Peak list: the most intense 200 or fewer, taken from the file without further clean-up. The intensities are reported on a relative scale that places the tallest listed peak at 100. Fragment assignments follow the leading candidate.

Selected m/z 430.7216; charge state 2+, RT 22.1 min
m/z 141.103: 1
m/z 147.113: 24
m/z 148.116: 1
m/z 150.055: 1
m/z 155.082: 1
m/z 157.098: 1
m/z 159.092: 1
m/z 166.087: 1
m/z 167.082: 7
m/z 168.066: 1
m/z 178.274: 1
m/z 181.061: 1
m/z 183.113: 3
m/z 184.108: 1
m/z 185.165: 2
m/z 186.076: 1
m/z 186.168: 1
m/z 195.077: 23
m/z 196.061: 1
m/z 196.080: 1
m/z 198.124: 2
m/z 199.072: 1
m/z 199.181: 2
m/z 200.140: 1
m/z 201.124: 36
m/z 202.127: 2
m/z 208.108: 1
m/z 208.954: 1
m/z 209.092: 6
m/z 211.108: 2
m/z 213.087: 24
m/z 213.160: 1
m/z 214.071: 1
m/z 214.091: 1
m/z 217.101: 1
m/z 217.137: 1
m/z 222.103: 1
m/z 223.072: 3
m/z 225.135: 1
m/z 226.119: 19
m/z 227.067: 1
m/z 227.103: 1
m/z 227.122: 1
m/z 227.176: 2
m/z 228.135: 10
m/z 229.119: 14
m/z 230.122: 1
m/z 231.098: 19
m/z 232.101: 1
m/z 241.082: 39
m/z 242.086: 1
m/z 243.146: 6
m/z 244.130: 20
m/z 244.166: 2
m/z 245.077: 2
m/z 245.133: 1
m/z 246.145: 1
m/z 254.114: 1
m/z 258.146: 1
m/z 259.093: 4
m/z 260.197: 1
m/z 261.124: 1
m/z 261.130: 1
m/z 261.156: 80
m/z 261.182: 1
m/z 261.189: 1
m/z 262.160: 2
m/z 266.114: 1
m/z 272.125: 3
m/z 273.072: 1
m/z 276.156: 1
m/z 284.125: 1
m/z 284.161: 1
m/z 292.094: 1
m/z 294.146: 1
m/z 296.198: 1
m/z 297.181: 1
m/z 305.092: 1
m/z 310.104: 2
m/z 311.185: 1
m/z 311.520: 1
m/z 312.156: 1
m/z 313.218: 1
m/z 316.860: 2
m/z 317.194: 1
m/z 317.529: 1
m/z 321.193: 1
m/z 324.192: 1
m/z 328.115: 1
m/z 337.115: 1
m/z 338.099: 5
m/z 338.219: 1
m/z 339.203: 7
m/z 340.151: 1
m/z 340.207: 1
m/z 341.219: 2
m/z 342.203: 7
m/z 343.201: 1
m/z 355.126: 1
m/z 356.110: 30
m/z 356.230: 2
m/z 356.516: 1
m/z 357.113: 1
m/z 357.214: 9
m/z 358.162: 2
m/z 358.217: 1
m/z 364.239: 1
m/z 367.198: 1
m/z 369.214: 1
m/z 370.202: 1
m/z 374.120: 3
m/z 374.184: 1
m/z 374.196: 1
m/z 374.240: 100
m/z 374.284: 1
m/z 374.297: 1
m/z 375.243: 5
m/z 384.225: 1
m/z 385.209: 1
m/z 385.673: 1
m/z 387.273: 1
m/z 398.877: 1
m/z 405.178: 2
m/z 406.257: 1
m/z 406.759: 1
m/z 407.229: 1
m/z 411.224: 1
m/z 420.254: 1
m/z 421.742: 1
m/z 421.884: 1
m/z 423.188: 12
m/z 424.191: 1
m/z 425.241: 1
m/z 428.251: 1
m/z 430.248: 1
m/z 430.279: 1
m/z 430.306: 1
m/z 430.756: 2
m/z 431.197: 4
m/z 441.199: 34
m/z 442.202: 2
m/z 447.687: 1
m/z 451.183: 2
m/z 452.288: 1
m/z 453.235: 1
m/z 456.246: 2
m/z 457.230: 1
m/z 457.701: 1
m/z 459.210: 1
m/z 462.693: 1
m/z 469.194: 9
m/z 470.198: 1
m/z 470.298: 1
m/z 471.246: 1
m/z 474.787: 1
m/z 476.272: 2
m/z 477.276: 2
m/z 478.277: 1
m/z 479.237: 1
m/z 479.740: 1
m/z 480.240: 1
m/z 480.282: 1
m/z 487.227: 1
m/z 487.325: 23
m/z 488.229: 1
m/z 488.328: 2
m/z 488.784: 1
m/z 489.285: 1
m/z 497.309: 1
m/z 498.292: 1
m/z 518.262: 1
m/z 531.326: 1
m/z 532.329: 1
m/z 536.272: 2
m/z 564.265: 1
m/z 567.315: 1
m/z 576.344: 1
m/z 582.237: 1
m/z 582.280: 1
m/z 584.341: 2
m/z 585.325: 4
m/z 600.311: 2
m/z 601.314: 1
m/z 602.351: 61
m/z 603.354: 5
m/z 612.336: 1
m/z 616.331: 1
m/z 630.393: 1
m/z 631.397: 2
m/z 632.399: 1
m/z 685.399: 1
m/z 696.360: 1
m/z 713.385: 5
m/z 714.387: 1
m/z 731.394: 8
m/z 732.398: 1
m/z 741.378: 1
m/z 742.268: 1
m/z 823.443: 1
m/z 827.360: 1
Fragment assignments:
y1: 147.113
y1 M+1: 148.116
internal IL-CO: 199.181
internal LN-CO: 200.140
internal DI-CO: 201.124
internal DI-CO M+1: 202.127
internal ED-H2O: 227.067
internal IL: 227.176
internal LN: 228.135
internal DI: 229.119
internal DI M+1: 230.122
a2: 231.098
a2 M+1: 232.101
b2-H2O: 241.082
b2-H2O M+1: 242.086
y2-H2O: 243.146
y2-NH3: 244.130
y4^2: 244.166
internal ED: 245.077
y2-NH3 M+1: 245.133
b2: 259.093
y2: 261.156
y2 M+1: 262.160
internal EDI-H2O: 340.151
internal ILN: 341.219
internal DIL: 342.203
b3-H2O: 356.110
y3-H2O: 356.230
b3-H2O M+1: 357.113
y3-NH3: 357.214
internal EDI: 358.162
y3-NH3 M+1: 358.217
b3: 374.120
y3: 374.240
y3 M+1: 375.243
internal DILN: 456.246
b4-H2O: 469.194
b4-H2O M+1: 470.198
y4-NH3: 470.298
internal EDIL: 471.246
y4: 487.325
y4 M+1: 488.328
b5-H2O: 582.280
y5-H2O: 584.341
y5-NH3: 585.325
y5: 602.351
y5 M+1: 603.354
y6-H2O: 713.385
y6-H2O M+1: 714.387
y6: 731.394
y6 M+1: 732.398
Leading candidate: EEDILNK
P(correct): 99%
Modifications: none | Elemental formula: C36H61N9O15 | Precursor mass error: -0.1 ppm | Matched intensity: 68% | Cleavages seen: 6 of 6 | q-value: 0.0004 | Precursor neutral mass: 859.429 Da

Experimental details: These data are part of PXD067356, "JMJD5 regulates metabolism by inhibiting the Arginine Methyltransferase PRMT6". Species in the dataset: Homo sapiens and Mus musculus. Sample conditions: genotype: JMJD5 wild type. Digestion of the proteins employed trypsin. The measurements used Orbitrap Fusion Lumos as the mass spectrometer and HCD for fragmentation.